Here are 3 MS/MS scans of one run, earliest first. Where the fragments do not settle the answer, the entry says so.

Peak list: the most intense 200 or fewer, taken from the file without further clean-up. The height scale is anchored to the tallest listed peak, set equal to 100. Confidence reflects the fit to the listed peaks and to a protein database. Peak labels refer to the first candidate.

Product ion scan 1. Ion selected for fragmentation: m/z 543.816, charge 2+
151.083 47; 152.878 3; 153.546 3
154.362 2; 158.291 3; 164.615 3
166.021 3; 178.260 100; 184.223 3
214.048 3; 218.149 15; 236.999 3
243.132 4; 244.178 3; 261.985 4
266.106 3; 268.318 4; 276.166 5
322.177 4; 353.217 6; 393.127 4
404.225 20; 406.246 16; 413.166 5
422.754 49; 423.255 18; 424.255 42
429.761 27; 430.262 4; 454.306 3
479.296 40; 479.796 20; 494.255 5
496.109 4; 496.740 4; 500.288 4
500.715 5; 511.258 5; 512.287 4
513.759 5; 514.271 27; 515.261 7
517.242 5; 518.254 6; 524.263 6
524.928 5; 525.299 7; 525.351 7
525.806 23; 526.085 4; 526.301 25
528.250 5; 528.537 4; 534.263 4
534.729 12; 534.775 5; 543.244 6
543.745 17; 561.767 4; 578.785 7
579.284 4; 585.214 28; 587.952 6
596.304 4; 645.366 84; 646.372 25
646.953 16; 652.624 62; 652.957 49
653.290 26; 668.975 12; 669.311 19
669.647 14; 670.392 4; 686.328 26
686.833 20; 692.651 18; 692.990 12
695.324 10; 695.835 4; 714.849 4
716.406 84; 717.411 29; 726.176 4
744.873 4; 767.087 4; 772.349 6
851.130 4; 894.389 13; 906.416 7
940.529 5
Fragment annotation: 243.132 b2 | 276.166 y2 | 353.217 b3-H2O | 404.225 y3 | 422.754 y7(2+) | 423.255 y7(2+) 13C | 424.255 b4-H2O | 479.296 y8(2+) | 479.796 y8(2+) 13C | 514.271 y4-H2O | 515.261 y4-NH3 | 645.366 y5 | 646.372 y5 13C | 716.406 y6 | 717.411 y6 13C
Plausible peptides:
  EIKALQQTR - 98%
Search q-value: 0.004 | From protein: Transcription factor ATOH8 (ATOH8, Q96SQ7) | Measured neutral mass: 1085.617 Da

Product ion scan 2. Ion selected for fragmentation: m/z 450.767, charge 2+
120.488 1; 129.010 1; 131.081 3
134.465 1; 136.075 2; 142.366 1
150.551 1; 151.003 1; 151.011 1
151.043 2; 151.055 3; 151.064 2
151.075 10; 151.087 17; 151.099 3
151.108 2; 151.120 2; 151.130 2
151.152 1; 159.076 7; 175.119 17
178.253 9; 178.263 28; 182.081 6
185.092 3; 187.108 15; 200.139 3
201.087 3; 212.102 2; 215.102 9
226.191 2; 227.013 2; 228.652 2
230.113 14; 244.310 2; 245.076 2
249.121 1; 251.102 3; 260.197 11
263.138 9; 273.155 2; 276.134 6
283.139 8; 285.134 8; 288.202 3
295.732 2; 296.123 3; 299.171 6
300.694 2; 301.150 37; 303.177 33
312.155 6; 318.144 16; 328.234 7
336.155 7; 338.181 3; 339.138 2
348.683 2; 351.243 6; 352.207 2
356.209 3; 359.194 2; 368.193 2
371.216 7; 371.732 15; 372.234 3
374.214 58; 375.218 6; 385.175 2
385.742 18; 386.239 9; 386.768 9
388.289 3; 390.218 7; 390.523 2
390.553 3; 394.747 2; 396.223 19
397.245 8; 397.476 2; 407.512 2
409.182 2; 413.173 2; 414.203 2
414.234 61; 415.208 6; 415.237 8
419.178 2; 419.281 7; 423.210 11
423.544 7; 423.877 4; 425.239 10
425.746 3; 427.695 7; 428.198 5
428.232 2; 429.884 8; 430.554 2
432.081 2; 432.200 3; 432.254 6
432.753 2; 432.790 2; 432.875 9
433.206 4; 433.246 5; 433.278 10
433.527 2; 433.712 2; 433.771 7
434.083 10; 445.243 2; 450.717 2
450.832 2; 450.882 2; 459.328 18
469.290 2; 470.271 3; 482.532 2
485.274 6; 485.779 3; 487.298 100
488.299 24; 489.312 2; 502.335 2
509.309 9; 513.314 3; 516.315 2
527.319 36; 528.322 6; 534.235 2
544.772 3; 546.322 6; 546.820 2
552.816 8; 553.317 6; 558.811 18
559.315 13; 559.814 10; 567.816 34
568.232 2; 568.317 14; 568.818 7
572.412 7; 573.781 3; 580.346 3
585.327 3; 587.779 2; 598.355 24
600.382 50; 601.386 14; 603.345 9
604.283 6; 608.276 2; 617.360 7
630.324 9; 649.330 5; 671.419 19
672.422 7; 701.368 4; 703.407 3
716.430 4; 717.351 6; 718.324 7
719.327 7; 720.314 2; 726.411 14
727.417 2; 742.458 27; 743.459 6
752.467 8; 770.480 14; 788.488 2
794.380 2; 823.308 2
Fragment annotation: none
Plausible peptides: no reliable match
Measured neutral mass: 899.519 Da

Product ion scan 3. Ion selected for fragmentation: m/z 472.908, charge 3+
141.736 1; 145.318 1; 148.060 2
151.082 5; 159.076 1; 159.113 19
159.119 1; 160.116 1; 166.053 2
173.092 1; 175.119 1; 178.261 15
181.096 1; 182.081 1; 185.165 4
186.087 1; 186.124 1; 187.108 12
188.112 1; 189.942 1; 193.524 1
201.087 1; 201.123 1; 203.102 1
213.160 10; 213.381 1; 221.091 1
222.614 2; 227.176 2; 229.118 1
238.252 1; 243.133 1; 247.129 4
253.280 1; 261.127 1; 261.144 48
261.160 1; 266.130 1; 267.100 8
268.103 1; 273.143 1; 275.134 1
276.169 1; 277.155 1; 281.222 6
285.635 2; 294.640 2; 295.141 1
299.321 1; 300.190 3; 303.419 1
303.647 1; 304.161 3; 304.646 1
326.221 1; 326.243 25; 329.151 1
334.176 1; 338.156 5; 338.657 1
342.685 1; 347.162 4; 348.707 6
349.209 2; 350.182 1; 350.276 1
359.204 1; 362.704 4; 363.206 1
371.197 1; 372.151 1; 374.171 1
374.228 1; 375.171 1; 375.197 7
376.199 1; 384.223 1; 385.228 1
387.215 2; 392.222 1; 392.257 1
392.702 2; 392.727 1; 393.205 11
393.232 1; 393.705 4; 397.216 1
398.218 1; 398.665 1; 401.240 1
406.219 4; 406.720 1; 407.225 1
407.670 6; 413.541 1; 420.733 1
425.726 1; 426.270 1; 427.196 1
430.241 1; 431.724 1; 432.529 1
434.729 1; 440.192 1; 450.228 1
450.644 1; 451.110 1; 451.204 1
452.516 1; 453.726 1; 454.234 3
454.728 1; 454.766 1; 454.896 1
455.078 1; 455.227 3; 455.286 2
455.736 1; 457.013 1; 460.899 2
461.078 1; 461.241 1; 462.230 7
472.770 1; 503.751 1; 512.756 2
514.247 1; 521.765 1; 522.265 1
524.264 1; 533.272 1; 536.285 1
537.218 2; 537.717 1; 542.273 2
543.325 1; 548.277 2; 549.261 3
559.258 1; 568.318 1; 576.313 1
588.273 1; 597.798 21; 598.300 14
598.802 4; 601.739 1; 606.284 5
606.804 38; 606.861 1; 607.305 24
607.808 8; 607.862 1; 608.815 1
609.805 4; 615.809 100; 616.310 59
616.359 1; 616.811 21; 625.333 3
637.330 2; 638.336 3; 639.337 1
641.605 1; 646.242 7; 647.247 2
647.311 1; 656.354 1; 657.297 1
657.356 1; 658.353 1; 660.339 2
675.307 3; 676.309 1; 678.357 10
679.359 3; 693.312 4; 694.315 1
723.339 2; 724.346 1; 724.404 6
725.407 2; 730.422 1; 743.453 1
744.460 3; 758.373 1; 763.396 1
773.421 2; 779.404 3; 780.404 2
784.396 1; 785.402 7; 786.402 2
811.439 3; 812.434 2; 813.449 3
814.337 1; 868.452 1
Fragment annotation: 159.076 SA internal | 159.113 a2 | 160.116 a2 13C | 173.092 AE-CO internal | 175.119 y1 | 187.108 b2 | 188.112 b2 13C | 201.087 AE internal | 222.614 y4-H2O(2+) | 266.130 y5-H2O(2+) | 275.134 y5(2+) | 276.169 FK internal | 294.640 y6-H2O(2+) | 295.141 y6-H2O(2+) 13C | 303.647 y6(2+) | 304.161 y2 | 334.176 b3 | 338.156 y7-H2O(2+) | 338.657 y7-H2O(2+) 13C | 347.162 y7(2+) | 362.704 b6(2+) | 363.206 b6(2+) 13C | 375.197 y3 | 376.199 y3 13C | 397.216 b7-H2O(2+) | 406.219 b7(2+) | 406.720 b7(2+) 13C | 407.225 b7(2+) 13C2 | 425.726 b8-H2O(2+) | 434.729 b8(2+) | 462.230 y4 | 512.756 b10-H2O(2+) | 521.765 b10(2+) | 522.265 b10(2+) 13C | 533.272 y10-H2O(2+) | 542.273 y10(2+) | 548.277 b11-H2O(2+) | 549.261 y5 | 588.273 y6-H2O | 606.284 y6 | 606.804 y11-H2O(2+) | 607.305 y11-H2O(2+) 13C | 607.808 y11-H2O(2+) 13C2 | 615.809 y11(2+) | 616.310 y11(2+) 13C | 616.811 y11(2+) 13C2 | 625.333 b5 | 675.307 y7-H2O | 676.309 y7-H2O 13C | 693.312 y7 | 694.315 y7 13C | 724.404 b6 | 725.407 b6 13C | 811.439 b7 | 868.452 b8
Plausible peptides:
  SVFKYVSGSSAER - 99%
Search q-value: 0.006 | From protein: Rhomboid domain-containing protein 2 (RHBDD2, Q6NTF9) | Measured neutral mass: 1415.702 Da

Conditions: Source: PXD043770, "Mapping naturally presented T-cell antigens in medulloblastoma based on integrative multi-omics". Taxon: Homo sapiens. Undigested sample; no protease applied. MS instrument: Orbitrap Fusion Lumos | fragmentation: CID.